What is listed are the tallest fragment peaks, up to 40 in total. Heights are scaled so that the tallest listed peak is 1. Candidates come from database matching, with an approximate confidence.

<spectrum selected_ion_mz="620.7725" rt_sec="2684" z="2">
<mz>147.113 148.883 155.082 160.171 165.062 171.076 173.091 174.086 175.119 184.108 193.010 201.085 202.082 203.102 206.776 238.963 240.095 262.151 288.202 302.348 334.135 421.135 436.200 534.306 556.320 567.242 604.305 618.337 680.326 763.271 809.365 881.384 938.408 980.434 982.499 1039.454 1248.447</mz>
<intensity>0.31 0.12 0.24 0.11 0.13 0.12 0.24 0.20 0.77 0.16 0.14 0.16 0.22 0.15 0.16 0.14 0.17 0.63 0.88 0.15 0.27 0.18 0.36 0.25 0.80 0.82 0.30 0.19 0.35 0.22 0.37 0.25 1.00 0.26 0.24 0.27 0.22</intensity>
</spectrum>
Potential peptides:
1. NSTEEIMSSDK (prob. 0.99)
PTMs: none
Calculated mass: 1239.5289 Da
Error: +1.2 ppm
Explained intensity: 35%
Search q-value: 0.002
From protein: PHD finger protein 14 (Phf14, A0A0G2K7P2)
Residues: 83-93
Organism: Rattus norvegicus
Precursor neutral mass: 1239.530 Da
Stretches of unproven order: N1-S2, S8-D10
What each peak is: y1 at 147.11, a2 at 174.09, b2 at 202.08, int. MSSD at 421.14, y4 at 436.20, y5 at 567.24, y6 at 680.33, y7 at 809.37, y8 at 938.41, y9 at 1039.45

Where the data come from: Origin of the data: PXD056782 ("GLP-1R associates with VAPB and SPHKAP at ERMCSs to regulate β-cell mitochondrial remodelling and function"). Biological source: Rattus norvegicus. Conditions of this sample: material: beta cell line (insulinoma cells); extract: anti-FLAG co-immunoprecipitate, on-bead tryptic digest. Enzyme: trypsin. The spectra come from Q Exactive, and fragmentation was by HCD.